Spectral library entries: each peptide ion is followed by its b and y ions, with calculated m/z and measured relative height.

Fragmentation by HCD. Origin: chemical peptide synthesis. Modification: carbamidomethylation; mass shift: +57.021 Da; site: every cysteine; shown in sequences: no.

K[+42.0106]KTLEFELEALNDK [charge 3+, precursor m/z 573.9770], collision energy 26
147.1128 <2> <y1>
262.1397 <8> <y2>
280.6556 <1> <y5(2+)>
299.2078 <4> <b2>
321.6947 <5> <b5(2+)>
376.1827 <25> <y3>
395.2289 <19> <b6(2+)>
400.2554 <1> <b3>
401.7189 <15> <y7(2+)>
459.7502 <47> <b7(2+)>
489.2667 <29> <y4>
513.3395 <5> <b4>
516.2922 <20> <b8(2+)>
539.7744 <4> <y9(2+)>
560.3038 <76> <y5>
580.8135 <13> <b9(2+)>
616.3321 <3> <b10(2+)>
642.3821 <34> <b5>
689.3464 <100> <y6>
787.4091 <1> <b13(2+)>
789.4505 <31> <b6>
802.4305 <70> <y7>
918.4931 <69> <b7>
931.4731 <18> <y8>
1031.5771 <12> <b8>
1078.5415 <6> <y9>
1231.6569 <1> <b10>

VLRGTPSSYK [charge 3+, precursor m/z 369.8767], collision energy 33
147.1128 <100> <y1>
185.1341 <2> <b3(2+)>
213.1598 <6> <b2>
291.1501 <34> <y5(2+)>
310.1761 <69> <y2>
369.2609 <18> <b3>
397.2082 <41> <y3>
426.2823 <10> <b4>
448.2352 <13> <y8(2+)>
484.2402 <95> <y4>
504.7773 <50> <y9(2+)>
527.3300 <70> <b5>
581.2930 <44> <y5>
711.4148 <2> <b7>
739.3621 <3> <y7>

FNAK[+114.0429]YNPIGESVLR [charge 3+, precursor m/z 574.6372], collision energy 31
175.1190 <4> <y1>
262.1186 <7> <b2>
288.2030 <2> <y2>
333.1557 <3> <b3>
426.7036 <3> <b6(2+)>
435.7558 <11> <y8(2+)>
474.3035 <9> <y4>
475.2299 <6> <b7(2+)>
574.3090 <3> <y10(2+)>
575.2936 <3> <b4>
603.3461 <7> <y5>
660.3675 <100> <y6>
695.3779 <2> <y11(2+)>
730.8964 <2> <y12(2+)>
738.3569 <4> <b5>
773.4516 <9> <y7>
852.3999 <17> <b6>
870.5043 <13> <y8>
984.5472 <2> <y9>
1147.6106 <2> <y10>

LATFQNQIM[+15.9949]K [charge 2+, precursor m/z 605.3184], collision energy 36
147.1128 <31> <y1>
185.1284 <100> <b2>
286.1761 <36> <b3>
294.1482 <77> <y2>
407.2323 <36> <y3>
462.7340 <9> <y7(2+)>
535.2908 <12> <y4>
561.3031 <2> <b5>
649.3338 <61> <y5>
675.3461 <2> <b6>
777.3923 <50> <y6>
803.4046 <2> <b7>
924.4608 <31> <y7>
1025.5084 <25> <y8>
1096.5455 <14> <y9>

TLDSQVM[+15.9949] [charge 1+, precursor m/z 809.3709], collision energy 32
166.0532 <69> <y1>
215.1390 <55> <b2>
265.1216 <100> <y2>
330.1660 <68> <b3>
393.1802 <12> <y3>
417.1980 <21> <b4>
480.2122 <10> <y4>
545.2566 <35> <b5>
644.3250 <19> <b6>

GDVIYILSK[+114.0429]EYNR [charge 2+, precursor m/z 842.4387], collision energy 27
175.1190 <6> <y1>
272.1241 <64> <b3>
289.1619 <11> <y2>
385.2082 <40> <b4>
452.2252 <15> <y3>
455.7225 <1> <y6(2+)>
512.2645 <6> <y7(2+)>
548.2715 <47> <b5>
568.8066 <5> <y8(2+)>
581.2678 <23> <y4>
650.3382 <23> <y9(2+)>
661.3555 <35> <b6>
698.3614 <1> <b11(2+)>
706.8802 <13> <y10(2+)>
756.4145 <4> <y11(2+)>
774.4396 <12> <b7>
813.9279 <2> <y12(2+)>
823.4057 <28> <y5>
861.4716 <4> <b8>
910.4377 <92> <y6>
1023.5218 <100> <y7>
1103.6095 <2> <b9>
1136.6058 <64> <y8>
1232.6521 <2> <b10>
1299.6692 <68> <y9>
1395.7155 <2> <b11>
1412.7533 <7> <y10>
1509.7584 <1> <b12>

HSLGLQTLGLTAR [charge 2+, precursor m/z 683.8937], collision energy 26
175.1190 <12> <y1>
225.0982 <97> <b2>
246.1561 <4> <y2>
338.1823 <26> <b3>
347.2037 <7> <y3>
395.2037 <9> <b4>
460.2878 <3> <y4>
508.2878 <22> <b5>
517.3093 <23> <y5>
615.3643 <12> <y12(2+)>
630.3933 <7> <y6>
636.3464 <17> <b6>
731.4410 <33> <y7>
737.3940 <4> <b7>
850.4781 <9> <b8>
859.4996 <35> <y8>
907.4996 <6> <b9>
972.5837 <13> <y9>
1020.5837 <7> <b10>
1029.6051 <64> <y10>
1142.6892 <100> <y11>
1229.7212 <54> <y12>

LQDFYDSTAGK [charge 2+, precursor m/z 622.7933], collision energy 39
147.1128 <31> <y1>
204.1343 <100> <y2>
242.1499 <52> <b2>
275.1714 <100> <y3>
357.1768 <37> <b3>
376.2191 <62> <y4>
463.2511 <83> <y5>
578.2780 <65> <y6>
741.3414 <51> <y7>
888.4098 <27> <y8>
1003.4367 <35> <y9>

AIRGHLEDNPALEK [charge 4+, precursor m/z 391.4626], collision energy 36
147.1128 <38> <y1>
185.1284 <5> <b2>
268.1586 <23> <b5(2+)>
276.1554 <17> <y2>
279.1683 <8> <y5(2+)>
324.7007 <29> <b6(2+)>
341.2296 <8> <b3>
398.2510 <4> <b4>
446.7354 <62> <b8(2+)>
460.2766 <11> <y4>
503.7569 <32> <b9(2+)>
535.3099 <100> <b5>
557.3293 <2> <y5>
648.3940 <14> <b6>
777.4366 <4> <b7>
892.4636 <10> <b8>

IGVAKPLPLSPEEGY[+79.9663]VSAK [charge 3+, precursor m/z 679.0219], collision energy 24
147.1128 <1> <y1>
171.1128 <2> <b2>
270.1812 <1> <b3>
305.1819 <1> <y3>
341.2183 <2> <b4>
388.7551 <7> <b8(2+)>
445.2971 <4> <b9(2+)>
469.3133 <2> <b5>
488.8131 <9> <b10(2+)>
530.2233 <100> <y9(2+)>
573.7394 <22> <y10(2+)>
601.8608 <2> <b12(2+)>
647.2800 <1> <y5>
666.3821 <2> <b13(2+)>
679.4501 <5> <b7>
704.3015 <10> <y6>
783.8762 <1> <y14(2+)>
833.3441 <6> <y7>
847.9237 <1> <y15(2+)>
883.4423 <4> <y16(2+)>
889.5870 <13> <b9>
932.9764 <2> <y17(2+)>
961.4872 <7> <y18(2+)>
962.3867 <4> <y8>
976.6190 <38> <b10>
1059.4395 <22> <y9>
1146.4714 <5> <y10>

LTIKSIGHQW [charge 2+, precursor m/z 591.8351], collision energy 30
205.0972 <78> <y1>
215.1390 <54> <b2>
333.1557 <39> <y2>
425.7609 <34> <b8(2+)>
428.2272 <28> <y7(2+)>
470.2146 <18> <y3>
484.7693 <39> <y8(2+)>
489.7902 <100> <b9(2+)>
527.2361 <31> <y4>
535.2931 <44> <y9(2+)>
543.3501 <9> <b5>
640.3202 <16> <y5>
656.4341 <4> <b6>
713.4556 <9> <b7>
727.3522 <70> <y6>
850.5145 <70> <b8>
855.4471 <64> <y7>
968.5312 <36> <y8>
1069.5789 <7> <y9>